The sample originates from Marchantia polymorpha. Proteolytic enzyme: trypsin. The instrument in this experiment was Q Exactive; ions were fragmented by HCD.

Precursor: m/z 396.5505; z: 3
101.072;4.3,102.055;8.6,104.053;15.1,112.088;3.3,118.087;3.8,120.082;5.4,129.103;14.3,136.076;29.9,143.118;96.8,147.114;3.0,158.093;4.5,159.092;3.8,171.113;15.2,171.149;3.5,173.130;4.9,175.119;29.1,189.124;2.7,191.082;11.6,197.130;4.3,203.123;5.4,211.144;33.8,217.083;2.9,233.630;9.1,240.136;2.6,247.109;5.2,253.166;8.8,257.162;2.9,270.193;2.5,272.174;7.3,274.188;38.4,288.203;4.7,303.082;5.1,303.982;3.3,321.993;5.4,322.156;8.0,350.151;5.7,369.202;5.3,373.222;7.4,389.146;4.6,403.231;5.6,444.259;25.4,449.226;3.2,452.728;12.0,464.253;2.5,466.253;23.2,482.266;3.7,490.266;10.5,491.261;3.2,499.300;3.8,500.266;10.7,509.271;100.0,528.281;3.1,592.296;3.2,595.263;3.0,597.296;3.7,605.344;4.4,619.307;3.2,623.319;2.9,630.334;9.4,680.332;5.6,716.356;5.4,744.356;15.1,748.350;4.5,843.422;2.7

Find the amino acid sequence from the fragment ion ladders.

The precursor ion (m/z 396.5505, charge 3+) has a neutral mass of 1186.630 Da.

y ions in order from the C-terminus, measured from water plus a proton (19.018):
y1 175.119: +156.101 = R
y2 274.188: +99.069 = V
y3 403.231: +129.043 = E
y4 490.266: +87.035 = S
y5 619.307: +129.041 = E
y6 748.350: +129.043 = E
Subtract the last y ion from the whole peptide (MH+): 439.29 = a gap of unknown composition

Together the steps give (439.29 Da)EESEVR, with each open stretch written as its mass.

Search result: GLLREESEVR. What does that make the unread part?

439.29 Da is GLLR, whose residues add up to 439.291.
Total: 1186.631 Da calculated, 1186.630 Da from the precursor.

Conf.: very high
Peak labels: 102.055 immonium E | 112.088 immonium R-NH3 | 143.118 a2 | 158.093 y1-NH3 | 171.113 b2 | 175.119 y1 | 217.083 int. ES | 257.162 y2-NH3 | 270.193 int. LR | 274.188 y2 | 403.231 y3 | 452.728 y7++ | 490.266 y4 | 500.266 y8-H2O++ | 509.271 y8++ | 528.281 int. LREE | 619.307 y5 | 748.350 y6